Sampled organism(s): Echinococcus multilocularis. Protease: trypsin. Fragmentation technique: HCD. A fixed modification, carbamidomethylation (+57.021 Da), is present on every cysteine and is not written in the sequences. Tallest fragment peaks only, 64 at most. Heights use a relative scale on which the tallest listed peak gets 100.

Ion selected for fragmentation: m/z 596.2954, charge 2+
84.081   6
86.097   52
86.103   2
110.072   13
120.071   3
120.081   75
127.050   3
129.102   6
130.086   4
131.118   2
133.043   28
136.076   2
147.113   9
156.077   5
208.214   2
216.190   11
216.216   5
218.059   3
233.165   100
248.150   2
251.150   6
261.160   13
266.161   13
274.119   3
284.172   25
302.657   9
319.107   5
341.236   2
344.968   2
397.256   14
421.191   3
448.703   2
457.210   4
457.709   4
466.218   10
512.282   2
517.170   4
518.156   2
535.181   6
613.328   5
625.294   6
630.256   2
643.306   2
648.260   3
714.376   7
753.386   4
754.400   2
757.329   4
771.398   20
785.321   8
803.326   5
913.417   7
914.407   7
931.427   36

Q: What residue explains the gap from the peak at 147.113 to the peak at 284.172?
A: The gap equals 137.059 and corresponds to histidine (H), which has a residue mass of 137.059.

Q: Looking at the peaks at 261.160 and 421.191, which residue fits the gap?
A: Gap: 160.031 | Match: cysteine (C) with carbamidomethylation | Residue mass: 160.031

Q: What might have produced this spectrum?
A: {"FICGTTDIHK": "99%"}

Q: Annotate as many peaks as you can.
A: imm. K-NH3 84.081 | imm. L/I 86.097 | imm. H 110.072 | imm. F 120.081 | y1-H2O 129.102 | y1-NH3 130.086 | imm. C(cam) 133.043 | y1 147.113 | int CG 218.059 | a2 233.165 | int IH 251.150 | b2 261.160 | y2-H2O 266.161 | int IC 274.119 | y2 284.172 | int CGT 319.107 | y3 397.256 | b3 421.191 | y8-H2O 2+ 457.210 | y8-NH3 2+ 457.709 | y8 2+ 466.218 | y4 512.282 | y5 613.328 | y6 714.376 | y7-H2O 753.386 | y7 771.398 | y8-H2O 913.417 | y8-NH3 914.407 | y8 931.427